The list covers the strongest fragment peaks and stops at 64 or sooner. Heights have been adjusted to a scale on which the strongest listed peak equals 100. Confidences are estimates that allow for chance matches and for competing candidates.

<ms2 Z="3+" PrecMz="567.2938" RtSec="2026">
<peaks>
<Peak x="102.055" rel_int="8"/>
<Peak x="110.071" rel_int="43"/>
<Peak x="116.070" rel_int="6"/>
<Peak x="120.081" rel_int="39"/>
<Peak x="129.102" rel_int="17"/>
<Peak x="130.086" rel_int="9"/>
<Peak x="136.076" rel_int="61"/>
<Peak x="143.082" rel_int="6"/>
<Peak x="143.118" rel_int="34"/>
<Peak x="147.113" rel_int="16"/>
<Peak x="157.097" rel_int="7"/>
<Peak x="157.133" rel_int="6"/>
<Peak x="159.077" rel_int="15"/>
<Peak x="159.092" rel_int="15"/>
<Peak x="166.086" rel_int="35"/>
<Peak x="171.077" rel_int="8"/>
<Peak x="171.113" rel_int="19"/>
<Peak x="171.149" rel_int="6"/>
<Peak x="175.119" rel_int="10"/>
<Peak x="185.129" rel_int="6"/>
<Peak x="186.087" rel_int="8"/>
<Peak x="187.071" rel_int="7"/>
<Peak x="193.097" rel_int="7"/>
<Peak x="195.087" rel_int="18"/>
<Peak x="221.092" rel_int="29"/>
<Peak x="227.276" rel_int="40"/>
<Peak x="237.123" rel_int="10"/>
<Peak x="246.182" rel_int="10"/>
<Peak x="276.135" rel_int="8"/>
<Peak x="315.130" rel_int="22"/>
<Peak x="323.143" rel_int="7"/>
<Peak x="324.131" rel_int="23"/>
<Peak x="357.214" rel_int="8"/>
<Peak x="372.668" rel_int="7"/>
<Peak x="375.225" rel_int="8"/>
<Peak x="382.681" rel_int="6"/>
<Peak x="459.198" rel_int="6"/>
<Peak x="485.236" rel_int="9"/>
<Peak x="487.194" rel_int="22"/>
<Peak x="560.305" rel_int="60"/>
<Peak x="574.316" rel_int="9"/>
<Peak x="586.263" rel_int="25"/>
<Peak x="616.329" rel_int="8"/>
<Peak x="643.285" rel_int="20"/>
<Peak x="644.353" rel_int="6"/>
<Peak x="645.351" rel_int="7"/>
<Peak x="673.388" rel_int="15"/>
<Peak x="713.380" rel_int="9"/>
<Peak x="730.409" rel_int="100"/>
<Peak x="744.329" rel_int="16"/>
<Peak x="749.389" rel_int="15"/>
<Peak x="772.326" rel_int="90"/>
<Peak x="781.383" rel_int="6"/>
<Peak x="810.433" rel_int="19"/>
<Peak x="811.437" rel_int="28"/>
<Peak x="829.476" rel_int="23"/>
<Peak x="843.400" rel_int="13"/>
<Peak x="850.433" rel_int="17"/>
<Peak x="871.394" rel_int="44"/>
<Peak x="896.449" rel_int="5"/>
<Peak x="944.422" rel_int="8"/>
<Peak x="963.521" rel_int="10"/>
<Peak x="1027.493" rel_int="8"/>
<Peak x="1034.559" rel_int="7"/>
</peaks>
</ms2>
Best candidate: GHEYVGEVVGIGQEVK
Reliability: secure
Modifications: none | Chemical formula: C75H118N20O25 | Theoretical neutral mass: 1698.8577 Da | Observed mass: 1698.860 Da | Cleavage: one end was not made by the enzyme
Assignments: 147.113 (y1), 246.182 (y2), 375.225 (y3), 560.305 (y5), 673.388 (y6), 730.409 (y7), 829.476 (y8), 195.087 (b2), 324.131 (b3), 487.194 (b4), 586.263 (b5), 643.285 (b6), 772.326 (b7), 871.394 (b8), 1027.493 (b10), 129.102 (y1-18), 130.086 (y1-17), 357.214 (y3-18), 713.380 (y7-17), 459.198 (a4), 744.329 (a7), 843.400 (a8), 850.433 (precursor^2), 143.118 (int(GI-28)), 157.097 (int(VG)), 159.077 (int(GE-28)), 171.113 (int(GI)), 186.087 (int(GQ)), 187.071 (int(GE)), 315.130 (int(GQE)), 102.055 (imm E), 110.071 (imm H), 136.076 (imm Y)

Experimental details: The sample was digested using trypsin. The spectra were recorded with HCD fragmentation.